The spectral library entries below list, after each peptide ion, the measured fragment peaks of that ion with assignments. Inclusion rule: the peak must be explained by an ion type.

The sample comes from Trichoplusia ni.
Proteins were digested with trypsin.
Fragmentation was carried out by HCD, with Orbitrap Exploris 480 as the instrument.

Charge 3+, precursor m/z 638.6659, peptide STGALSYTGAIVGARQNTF
120.081 222 imm. F
136.076 128 imm. Y
159.076 37 int(TG)
161.092 164 a_2
166.086 234 y_1
171.076 77 b_2-H2O
189.087 167 b_2
201.123 39 int(LS)
223.108 47 int(SY-CO)
228.097 136 b_3-H2O
230.114 67 int(TGA)
242.150 57 int(GAL)
246.108 102 b_3
251.103 34 int(SY)
267.134 69 y_2
285.167 40 int(RQ)
289.151 50 a_4
299.135 50 b_4-H2O
317.145 127 b_4
329.182 45 int(GALS)
402.234 44 a_5
412.221 42 b_5-H2O
430.228 56 b_5
499.250 28 b_6-H2O
665.339 65 y_5
736.372 124 y_6
763.362 27 b_8-H2O
775.384 88 y_7-H2O
776.373 129 y_7-NH3
793.395 999 y_7
820.384 62 b_9-H2O
838.394 49 b_9
875.437 71 y_8-NH3
891.418 124 b_10-H2O
892.464 596 y_8
909.429 95 b_10
1005.543 137 y_9
1076.587 30 y_10
1116.587 36 y_11-NH3
1133.608 86 y_11
1234.660 52 y_12
Conf.: good, 90%